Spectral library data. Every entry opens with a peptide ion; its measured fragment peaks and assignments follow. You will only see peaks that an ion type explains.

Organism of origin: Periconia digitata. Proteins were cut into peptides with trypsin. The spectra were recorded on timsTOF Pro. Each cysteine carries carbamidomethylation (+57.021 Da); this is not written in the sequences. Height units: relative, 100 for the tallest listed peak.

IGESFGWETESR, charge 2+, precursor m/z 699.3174
{300.16, 4%} (b3+)
{387.18, 6%} (b4+)
{391.20, 3%} (y3+)
{492.23, 14%} (y4+)
{534.25, 3%} (b5+)
{591.28, 2%} (b6+)
{621.28, 25%} (y5+)
{634.25, 5%} (y11-NH3++)
{807.36, 20%} (y6+)
{864.38, 76%} (y7+)
{906.38, 3%} (b8+)
{1011.45, 23%} (y8+)
{1080.45, 2%} (y9-H2O+)
{1098.48, 20%} (y9+)
{1227.54, 2%} (y10+)
{1284.54, 10%} (y11+)
{1397.62, 100%} (prec+)
Chance of being right: 0.99

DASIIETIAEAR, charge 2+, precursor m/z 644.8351
{256.09, 6%} (b3-H2O+)
{369.17, 10%} (b4-H2O+)
{446.24, 5%} (y4+)
{500.26, 11%} (b5+)
{551.81, 4%} (y10++)
{559.32, 4%} (y5+)
{660.36, 42%} (y6+)
{730.36, 4%} (b7+)
{771.40, 6%} (y7-H2O+)
{789.41, 71%} (y7+)
{825.43, 6%} (b8-H2O+)
{902.49, 100%} (y8+)
{1015.57, 15%} (y9+)
Chance of being right: 0.99

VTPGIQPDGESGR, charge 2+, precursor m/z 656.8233
{396.22, 3%} (int(PGIQ))
{596.34, 3%} (b6+)
{717.31, 21%} (y7+)
{845.37, 13%} (y8+)
{958.45, 2%} (y9+)
{1015.46, 4%} (y10+)
{1095.50, 2%} (y11-NH3+)
{1112.52, 100%} (y11+)
{1213.57, 7%} (y12+)
{1312.64, 8%} (prec+)
Chance of being right: 0.99

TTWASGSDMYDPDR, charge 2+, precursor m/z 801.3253
{371.17, 4%} (b3-H2O+)
{387.20, 9%} (y3+)
{389.18, 3%} (b3+)
{432.22, 1%} (a4+)
{442.21, 3%} (b4-H2O+)
{460.22, 6%} (b4+)
{502.22, 5%} (y4+)
{529.23, 5%} (b5-H2O+)
{547.24, 3%} (b5+)
{665.28, 3%} (y5+)
{741.80, 1%} (y13-H2O++)
{792.32, 8%} (prec-H2O++)
{796.32, 7%} (y6+)
{806.32, 2%} (b8+)
{893.33, 1%} (y7-H2O+)
{911.36, 1%} (y7+)
{937.37, 2%} (b9+)
{998.38, 6%} (y8+)
{1055.40, 20%} (y9+)
{1124.41, 2%} (y10-H2O+)
{1142.44, 32%} (y10+)
{1213.47, 25%} (y11+)
{1215.47, 4%} (b11+)
{1381.56, 16%} (y12-H2O+)
{1399.56, 50%} (y12+)
{1500.61, 5%} (y13+)
{1601.64, 100%} (prec+)
Chance of being right: 0.99